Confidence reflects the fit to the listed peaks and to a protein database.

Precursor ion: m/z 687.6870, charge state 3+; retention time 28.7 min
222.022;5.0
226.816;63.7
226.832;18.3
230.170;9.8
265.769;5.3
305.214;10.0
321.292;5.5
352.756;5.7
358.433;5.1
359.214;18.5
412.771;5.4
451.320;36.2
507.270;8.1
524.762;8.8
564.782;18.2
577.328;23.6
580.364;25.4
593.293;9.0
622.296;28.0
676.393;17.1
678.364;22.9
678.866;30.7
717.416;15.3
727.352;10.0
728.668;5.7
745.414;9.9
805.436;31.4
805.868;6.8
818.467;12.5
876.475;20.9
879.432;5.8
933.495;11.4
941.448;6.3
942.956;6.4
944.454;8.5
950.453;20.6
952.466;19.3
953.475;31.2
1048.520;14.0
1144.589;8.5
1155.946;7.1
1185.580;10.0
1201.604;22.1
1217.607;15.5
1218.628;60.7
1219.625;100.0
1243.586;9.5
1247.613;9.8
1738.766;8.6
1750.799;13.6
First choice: (tmtpro)-SGQVEAHDDTHEK(tmtpro) (confidence 99%)
Modified residues: a TMTpro tag on the N-terminus and a TMTpro tag on K13; Precursor mass error: -1.4 ppm; Protein match: Phosphoenolpyruvate synthase (ppsA, Q6MIK2); Taxon: Bdellovibrio bacteriovorus; Residues the ladder does not order: S1-Q3
Interpreted peaks:
m/z 305.214: whole tag
m/z 359.214: y(3) 2+
m/z 451.320: y(1)
m/z 507.270: b(7) 2+
m/z 524.762: y(6) 2+
m/z 564.782: b(8) 2+
m/z 577.328: b(3)
m/z 580.364: y(2)
m/z 593.293: y(7) 2+
m/z 622.296: b(9) 2+
m/z 676.393: b(4)
m/z 717.416: y(3)
m/z 805.436: b(5)
m/z 805.868: b(12) 2+
m/z 818.467: y(4)
m/z 876.475: b(6)
m/z 933.495: y(5)
m/z 1048.520: y(6)
m/z 1185.580: y(7)
m/z 1243.586: b(9)

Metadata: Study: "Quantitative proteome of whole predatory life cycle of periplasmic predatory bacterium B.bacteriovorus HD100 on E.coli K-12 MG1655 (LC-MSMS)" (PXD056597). The analysed material came from Bdellovibrio bacteriovorus HD100. Sample conditions: strain: HD100 and K-12 MG1655; material: cell pellet; genotype: wild type; medium: Ca/HEPES buffer. The peptides come from proteins digested with trypsin. Acquisition was done on Orbitrap Fusion Lumos.